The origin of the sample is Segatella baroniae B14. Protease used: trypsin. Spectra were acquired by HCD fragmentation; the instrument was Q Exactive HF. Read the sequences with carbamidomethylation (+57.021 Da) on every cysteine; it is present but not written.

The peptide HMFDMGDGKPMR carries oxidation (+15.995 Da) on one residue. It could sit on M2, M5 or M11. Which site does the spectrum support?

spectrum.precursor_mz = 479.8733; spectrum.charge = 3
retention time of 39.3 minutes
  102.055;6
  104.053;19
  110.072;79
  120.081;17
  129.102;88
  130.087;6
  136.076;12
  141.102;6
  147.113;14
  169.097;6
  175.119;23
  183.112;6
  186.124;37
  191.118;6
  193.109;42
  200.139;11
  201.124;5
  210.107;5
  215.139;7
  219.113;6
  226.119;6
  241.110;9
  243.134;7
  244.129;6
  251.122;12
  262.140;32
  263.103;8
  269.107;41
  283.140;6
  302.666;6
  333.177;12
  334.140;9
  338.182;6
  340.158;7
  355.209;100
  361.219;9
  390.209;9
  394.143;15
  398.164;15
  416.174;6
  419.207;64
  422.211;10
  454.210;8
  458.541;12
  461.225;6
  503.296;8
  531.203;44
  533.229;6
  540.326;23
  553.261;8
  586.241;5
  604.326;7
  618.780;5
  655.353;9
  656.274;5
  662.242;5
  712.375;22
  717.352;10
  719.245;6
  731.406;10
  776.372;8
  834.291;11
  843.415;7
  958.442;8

Localization to M11 is in line with y3 at 419.207, y7 at 776.372 and b7 at 834.291; localization to M5 is not. Modification at M11 explains b2 at 269.107, y3 at 419.207 and b4 at 531.203; modification at M2 does not. The modification resides on M11; written in full, HMFDMGDGKPM(+15.99)R.

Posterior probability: 99%
Peak annotations: imm M 104.053; imm H 110.072; imm F 120.081; y1 175.119; y3 2+ 210.107; a2 241.110; b2 269.107; y5 2+ 302.666; y3-CH4SO 355.209; MFD internal 394.143; b3-H2O 398.164; b3 416.174; y3 419.207; y8-CH4SO 2+ 422.211; y8 2+ 454.210; precursor-CH4SO 3+ 458.541; b4 531.203; y5-CH4SO 540.326; y5 604.326; y6-CH4SO 655.353; b5 662.242; y7-CH4SO 712.375; y7 776.372; b7 834.291; y8-CH4SO 843.415; y9-CH4SO 958.442